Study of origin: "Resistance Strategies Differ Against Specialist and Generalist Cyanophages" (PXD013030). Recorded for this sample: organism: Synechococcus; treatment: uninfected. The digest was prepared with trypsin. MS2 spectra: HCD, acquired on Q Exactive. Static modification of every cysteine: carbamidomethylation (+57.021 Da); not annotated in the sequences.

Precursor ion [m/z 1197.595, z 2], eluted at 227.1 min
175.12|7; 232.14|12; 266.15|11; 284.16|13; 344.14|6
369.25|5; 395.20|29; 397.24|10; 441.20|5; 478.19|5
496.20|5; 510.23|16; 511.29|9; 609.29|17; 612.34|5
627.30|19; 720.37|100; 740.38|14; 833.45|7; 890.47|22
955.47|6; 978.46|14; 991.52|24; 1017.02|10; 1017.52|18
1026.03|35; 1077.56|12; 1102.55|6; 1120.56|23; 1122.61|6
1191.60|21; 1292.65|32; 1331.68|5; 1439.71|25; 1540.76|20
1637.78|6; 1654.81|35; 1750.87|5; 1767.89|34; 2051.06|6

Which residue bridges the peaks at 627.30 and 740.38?
Peak-to-peak difference 113.08; matches leucine or isoleucine (L/I), residue mass 113.08.

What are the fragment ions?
[(175.12, "y1"), (232.14, "y2"), (395.20, "y3"), (510.23, "y4"), (720.37, "y6"), (833.45, "y7"), (890.47, "y8"), (991.52, "y9"), (1120.56, "y10"), (1191.60, "y11"), (1292.65, "y12"), (1439.71, "y13"), (1540.76, "y14"), (1654.81, "y15"), (1767.89, "y16"), (2051.06, "y19"), (1026.03, "y19++"), (344.14, "b3"), (441.20, "b4"), (627.30, "b6"), (740.38, "b7"), (955.47, "b9"), (1102.55, "b10"), (1637.78, "y15-NH3"), (1750.87, "y16-NH3"), (1017.02, "y19-H2O++"), (1017.52, "y19-NH3++"), (609.29, "b6-H2O"), (266.15, "PSV-H2O internal"), (284.16, "PSV internal"), (397.24, "IPSV internal"), (612.34, "PSVLNT internal")]

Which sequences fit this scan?
1. N[Deamidated]DIPSVLNTFTAETGLPIDYGR 95%

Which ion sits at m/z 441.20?
Peak m/z 441.20 -> b4: the first 4 residues (NDIP), charge 1+.

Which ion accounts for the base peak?
The peak at m/z 720.37 is assigned to y6, which represents the last 6 residues (PIDYGR), charge 1+.

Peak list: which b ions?
b3, b4, b6, b7, b9 and b10.